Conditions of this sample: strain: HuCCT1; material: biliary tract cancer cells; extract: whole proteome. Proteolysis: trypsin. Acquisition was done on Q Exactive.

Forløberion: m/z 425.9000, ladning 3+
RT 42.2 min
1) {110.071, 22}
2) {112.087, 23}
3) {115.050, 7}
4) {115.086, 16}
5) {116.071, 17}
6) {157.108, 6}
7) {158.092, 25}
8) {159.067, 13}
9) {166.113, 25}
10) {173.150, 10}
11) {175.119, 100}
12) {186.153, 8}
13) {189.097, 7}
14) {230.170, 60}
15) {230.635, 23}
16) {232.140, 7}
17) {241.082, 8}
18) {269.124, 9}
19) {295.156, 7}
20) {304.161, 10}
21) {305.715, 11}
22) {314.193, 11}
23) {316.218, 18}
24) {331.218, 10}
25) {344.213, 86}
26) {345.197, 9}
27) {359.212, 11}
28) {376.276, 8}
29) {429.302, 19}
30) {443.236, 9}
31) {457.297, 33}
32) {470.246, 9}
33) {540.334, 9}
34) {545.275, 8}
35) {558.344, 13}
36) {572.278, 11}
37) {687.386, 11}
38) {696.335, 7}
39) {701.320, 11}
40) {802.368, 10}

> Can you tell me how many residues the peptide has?
8 residues in total.

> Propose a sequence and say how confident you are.
* (+229.16)-NLTEEERR 0.99

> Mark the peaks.
175.119 [y1] | 344.213 [b1] | 230.170 [tag ion] | 457.297 [b2] | 166.113 [y2^2] | 158.092 [y1-NH3] | 112.087 [R-NH3 immonium] | 230.635 [y3^2] | 429.302 [a2] | 316.218 [a1] | 558.344 [b3] | 701.320 [y5-NH3] | 687.386 [b4] | 572.278 [y4-NH3] | 314.193 [y2-NH3] | 802.368 [y6-NH3] | 331.218 [y2] | 443.236 [y3-NH3] | 540.334 [b3-H2O] | 295.156 [y4^2] | 157.108 [y1-H2O]

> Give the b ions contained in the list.
b1, b2, b3 and b4.

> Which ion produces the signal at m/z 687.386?
Peak at m/z 687.386, assigned b4: the first 4 residues (NLTE), charge 1+.